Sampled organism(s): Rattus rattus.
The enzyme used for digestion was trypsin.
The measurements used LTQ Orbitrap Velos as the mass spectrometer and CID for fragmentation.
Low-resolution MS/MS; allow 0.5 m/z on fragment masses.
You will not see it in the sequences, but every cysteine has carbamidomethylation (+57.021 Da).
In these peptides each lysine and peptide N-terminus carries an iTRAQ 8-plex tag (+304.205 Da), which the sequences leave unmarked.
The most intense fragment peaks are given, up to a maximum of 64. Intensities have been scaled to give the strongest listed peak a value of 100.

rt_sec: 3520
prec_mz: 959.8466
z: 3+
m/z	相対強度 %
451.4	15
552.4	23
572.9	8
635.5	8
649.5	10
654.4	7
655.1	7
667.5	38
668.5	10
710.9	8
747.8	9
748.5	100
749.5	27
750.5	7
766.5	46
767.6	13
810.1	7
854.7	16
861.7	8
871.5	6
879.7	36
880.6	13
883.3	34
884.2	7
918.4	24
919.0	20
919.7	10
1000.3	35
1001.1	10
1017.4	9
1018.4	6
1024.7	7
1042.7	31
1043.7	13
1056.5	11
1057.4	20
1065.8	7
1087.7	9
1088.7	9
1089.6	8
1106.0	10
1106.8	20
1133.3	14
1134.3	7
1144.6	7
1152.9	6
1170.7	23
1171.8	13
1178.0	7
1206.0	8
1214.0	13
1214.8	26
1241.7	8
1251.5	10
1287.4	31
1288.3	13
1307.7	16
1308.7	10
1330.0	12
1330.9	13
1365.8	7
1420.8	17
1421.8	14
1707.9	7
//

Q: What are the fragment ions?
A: 451.4 y1 +K, 552.4 y2 +T, 667.5 y3 +D, 766.5 y4 +V, 879.7 y5 +L, 1042.7 y6 +Y, 1170.7 y8 +GA, 1241.7 y9 +A, 1017.4 y16^2, 1065.8 y17^2 +P, 635.5 b3 +GCL, 748.5 b4 +L, 1087.7 b7 +PNQ, 1144.6 b8 +G, 572.9 b8^2, 1307.7 b9 +Y, 654.4 b9^2, 1420.8 b10 +L, 710.9 b10^2, 1707.9 b13 +SEA, 854.7 b13^2, 883.3 b14^2 +G, 918.4 b15^2 +A, 1000.3 b16^2 +Y, 1106.0 b18^2 +LV, 1214.0 b20^2 +DT, 649.5 y3-18, 861.7 y5-18, 1024.7 y6-18, 810.1 b12-18^2, 1056.5 b17^2 or y17-18^2, 668.5 y3 M+1, 749.5 b4 M+1, 767.6 y4 M+1, 880.6 y5 M+1, 1043.7 y6 M+1, 1171.8 y8 M+1, 1308.7 b9 M+1, 1421.8 b10 M+1

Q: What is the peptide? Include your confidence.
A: GCLLPNQGYLSEAGAYLVDTK
Reliability: 0.99

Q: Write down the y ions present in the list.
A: y1, y2, y3, y4, y5, y6, y8, y9, y16 and y17.

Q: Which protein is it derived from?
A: Phosphatidylinositol 4-kinase type 2-beta (Pi4k2b, Q5XIL2, Rattus norvegicus), residues 174 to 194.

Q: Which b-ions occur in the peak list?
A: b3, b4, b7, b8, b9, b10, b13, b14, b15, b16, b18 and b20.